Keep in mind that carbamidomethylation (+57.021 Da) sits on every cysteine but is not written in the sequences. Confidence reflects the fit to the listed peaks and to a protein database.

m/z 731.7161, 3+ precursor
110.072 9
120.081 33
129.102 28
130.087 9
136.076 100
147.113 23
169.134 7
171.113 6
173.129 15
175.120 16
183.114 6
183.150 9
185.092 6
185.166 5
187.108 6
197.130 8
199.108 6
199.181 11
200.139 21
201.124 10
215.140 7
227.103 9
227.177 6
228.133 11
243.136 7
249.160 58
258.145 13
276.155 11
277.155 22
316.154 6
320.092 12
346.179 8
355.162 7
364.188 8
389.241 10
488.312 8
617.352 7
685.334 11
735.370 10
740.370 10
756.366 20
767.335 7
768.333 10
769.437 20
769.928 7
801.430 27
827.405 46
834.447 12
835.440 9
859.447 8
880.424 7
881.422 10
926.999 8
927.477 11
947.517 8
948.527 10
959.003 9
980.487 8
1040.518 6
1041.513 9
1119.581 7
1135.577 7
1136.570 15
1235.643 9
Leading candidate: LYSLDPEQKEM(ox)LIEVIEK (0.99)
Chemical formula: C98H161N21O33S
Calculated mass: 2192.1286 Da
Error: -1.0 ppm
Explained intensity: 43%
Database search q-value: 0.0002
Neutral mass: 2192.126 Da
Order not fixed by the main ion series: L4-D5, P6-K9, E10-I13
Peak identities:
- imm Y, 136.076
- a2, 249.160
- y1-H2O, 129.102
- y13(2+), 801.430
- y1, 147.113
- b2, 277.155
- y2-H2O, 258.145
- y2, 276.155
- y3, 389.241
- y16(2+), 959.003
- y1-NH3, 130.087
- b3, 364.188
- y4, 488.312
- b3-H2O, 346.179
- y16-CH4SO(2+), 926.999
- internal-PEQ, 355.162
- y5, 617.352
- y9, 1119.581
- y17(2+), 1040.518

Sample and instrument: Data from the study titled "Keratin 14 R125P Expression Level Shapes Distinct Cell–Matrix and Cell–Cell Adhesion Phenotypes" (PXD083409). Sample: Homo sapiens. The sample: material: integrin adhesion complexes from keratinocytes; time: 72 h culture; extract: DTBP-crosslinked integrin adhesion complex isolation, in-gel trypsin digestion. Digestion protease: trypsin. Data acquired on Q Exactive HF.